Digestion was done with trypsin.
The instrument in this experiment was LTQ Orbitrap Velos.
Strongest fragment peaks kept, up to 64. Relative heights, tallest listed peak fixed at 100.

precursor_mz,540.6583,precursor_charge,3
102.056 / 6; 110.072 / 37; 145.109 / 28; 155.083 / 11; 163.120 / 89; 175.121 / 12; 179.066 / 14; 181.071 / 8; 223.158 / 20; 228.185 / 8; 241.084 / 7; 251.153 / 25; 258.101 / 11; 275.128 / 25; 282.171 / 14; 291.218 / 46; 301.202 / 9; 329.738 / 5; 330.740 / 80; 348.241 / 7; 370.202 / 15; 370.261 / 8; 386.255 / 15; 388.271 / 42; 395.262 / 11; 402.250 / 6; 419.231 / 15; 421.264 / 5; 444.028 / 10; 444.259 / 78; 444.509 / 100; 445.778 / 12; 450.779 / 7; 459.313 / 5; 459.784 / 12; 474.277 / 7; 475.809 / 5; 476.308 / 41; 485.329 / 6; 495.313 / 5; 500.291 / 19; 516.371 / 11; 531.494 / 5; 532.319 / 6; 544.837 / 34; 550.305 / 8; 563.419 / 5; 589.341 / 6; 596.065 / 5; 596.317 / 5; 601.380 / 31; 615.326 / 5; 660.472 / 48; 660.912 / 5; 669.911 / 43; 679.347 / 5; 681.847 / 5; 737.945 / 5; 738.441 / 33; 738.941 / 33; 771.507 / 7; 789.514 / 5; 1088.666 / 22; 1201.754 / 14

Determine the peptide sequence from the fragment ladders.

In neutral form, the 3+ precursor at m/z 540.6583 has a mass of 1618.953 Da.

We read the y series from the C-terminus, starting from water plus a proton (19.018):
y1 291.218: +272.200 = K(+144.10)
y2 563.419: +272.201 = K(+144.10)
y3 660.472: +97.053 = P
y4 789.514: +129.042 = E
y ion 1088.666: +299.152 = a gap that fits L/I + W (order open)
y ion 1201.754: +113.088 = L/I
What remains between the final y ion and the whole peptide (MH+)? 418.21 = possibly H + H, after taking off the terminal +144.10

With a proton (1.007) as the starting point, the b ladder from the N-terminus reads:
b1 282.171: +281.164 = H with the terminal +144.10
b2 419.231: +137.060 = H
b3 532.319: +113.088 = L/I
b4 589.341: +57.022 = G

Given the precursor mass, the b ion at 589.341 and the y ion at 789.514 break bonds that are 242.11 apart: a gap that fits E + L/I, or N + Q (order open)

These singly charged ions give only part of the sequence: (itraq4)-HHLG<242.11>EPK(itraq4)K(itraq4). I and L are not distinguished.

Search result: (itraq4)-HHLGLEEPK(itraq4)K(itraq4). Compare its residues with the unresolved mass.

The gap of 242.11 is LE, calculated 242.127.
Calculated mass 1618.952 Da; observed 1618.953 Da.

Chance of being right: 0.99
Fragment ions: 291.218 y1 +K(itraq4); 563.419 y2 +K(itraq4); 660.472 y3 +P; 330.740 y3²⁺; 789.514 y4 +E; 395.262 y4²⁺; 459.784 y5²⁺ +E; 1088.666 y7 +GL; 544.837 y7²⁺; 1201.754 y8 +L; 601.380 y8²⁺; 669.911 y9²⁺ +H; 282.171 b1 +(itraq4)-H; 419.231 b2 +H; 532.319 b3 +L; 589.341 b4 +G; 771.507 y4-H2O; 386.255 y4-H2O²⁺; 450.779 y5-H2O²⁺; 660.912 y9-H2O²⁺; 102.056 E immonium; 110.072 H immonium; 145.109 intact tag